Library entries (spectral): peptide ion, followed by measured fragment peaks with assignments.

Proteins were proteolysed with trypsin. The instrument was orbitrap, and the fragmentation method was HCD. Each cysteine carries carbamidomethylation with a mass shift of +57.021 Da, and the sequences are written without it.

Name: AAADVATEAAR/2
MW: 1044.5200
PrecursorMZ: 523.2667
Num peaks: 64
120.0811 7
129.1020 100
129.1140 7 imm(R)
130.0856 7
136.0756 7
141.1020 9
143.0817 38 b2
147.1129 19
149.0452 9
150.0465 6
155.0811 8
167.0559 7
169.0969 7
169.1336 9
175.1185 12 y1
184.1082 11
185.1660 7
198.1246 7
209.0918 40
213.1592 6
214.1190 11 b3
226.1192 24
226.4638 11
233.1649 9
243.1438 7
246.1555 14 y2
250.1558 19
260.1968 7
263.1052 6
264.1061 7
299.0602 6
301.0603 16
303.0576 6
317.1943 6 y3
329.1451 16 b4
357.1763 7 int(AADV)
373.2086 5
401.9858 27
402.7333 6
402.9821 7
418.9937 10
419.9938 33
420.9897 6
446.2331 5 y4
473.6988 13
487.2110 7
490.0572 27
491.0544 6
505.7492 6
514.7021 7
547.2838 22 y5
617.2899 10
618.3176 59 y6
658.3152 53
661.3828 6
663.3620 9
663.8576 10
708.8417 5
717.3853 19 y7
786.4211 7
796.3488 9
804.4576 70
832.4196 32 y8
903.4595 25 y9
Est. probability: 0.99

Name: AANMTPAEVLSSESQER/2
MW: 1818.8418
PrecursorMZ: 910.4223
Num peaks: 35
129.1022 12
138.0557 5
147.1125 6
169.0952 5 int(PA)
175.1186 6 y1
226.4508 8
226.4754 5
244.1657 7
246.0947 4
248.1584 4
257.1254 18 b3
302.1823 6
388.1652 5 b4
400.1558 5
413.2074 4
444.1880 4 int(NMTP)
471.1960 5 b5-H2O
489.2138 13 b5
603.3577 85
613.3226 11
666.3240 10 y12²⁺
735.3360 5
763.3002 5
822.3571 15 y7
901.4015 9
935.4427 11 y8
1034.5094 9 y9
1035.4823 5
1062.0499 5
1063.0364 16
1119.6028 7
1234.5820 7 y11
1331.2390 6
1331.6399 100 y12
1432.6870 12 y13
Est. probability: 0.90

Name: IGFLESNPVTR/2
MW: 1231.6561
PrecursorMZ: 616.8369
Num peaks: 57
120.0806 43 imm(F)
120.0904 4
129.1026 9
130.0857 4
136.0757 100
136.0886 6
143.0821 4
147.0775 3
147.1127 10
171.1126 6 b2
175.1193 5 y1
177.1027 4
178.0865 7
187.1440 7
191.0848 7
191.2085 3
205.0979 6
215.1395 6
219.0801 5
223.1082 31
226.4643 12
233.0913 9
233.1648 9
248.1601 6
251.1022 26
273.1603 3
276.1663 3 y2
318.1820 20 b3
361.2441 7
364.1313 7
403.2710 3
443.1971 3
447.2255 6 int(GFLE)
462.2926 12
472.2899 19 y4
552.2523 3
584.2936 6
586.3317 7 y5
604.8854 3
608.2981 3
673.3629 34 y6
676.4310 6
701.3740 3
763.4567 19
784.4001 6 y7-H2O
785.3856 3 y7-NH3
802.4034 48 y7
830.9311 4
832.4695 7
850.4863 37
915.4885 31 y8
964.5250 3
981.5233 29
1050.5439 6
1062.5536 7 y9
1068.5602 22
1119.5770 19 y10
Est. probability: 0.99

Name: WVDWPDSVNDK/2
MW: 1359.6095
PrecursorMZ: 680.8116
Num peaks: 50
129.1019 58 y1-H2O
130.0652 26
130.0868 17 y1-NH3
132.0816 15
133.0606 14
136.0760 78
141.1022 27
147.0769 13
147.1129 30 y1
159.0916 90 imm(W)
169.0979 35
169.1345 23
173.1283 11
184.1096 18
185.1638 16
186.1286 18
209.0914 19
213.0871 23
226.1182 14
226.4603 66
226.4818 16
241.1336 31
258.1597 100 a2
268.1671 14
269.1326 15
272.1754 19
283.1379 13
286.1546 29 b2
366.1427 16
376.1814 19 y3
384.1555 27
401.1826 40 b3
412.4057 11
525.7783 14
542.2447 18
562.2859 28 y5
585.2977 14
603.3633 14
628.2516 19
666.2260 19
774.3621 97 y7
797.2612 27
912.2938 13
960.4426 29 y8
969.3106 40
1063.4858 38
1075.4718 68 y9
1132.3541 19
1133.5511 20
1174.5105 16
Est. probability: 0.99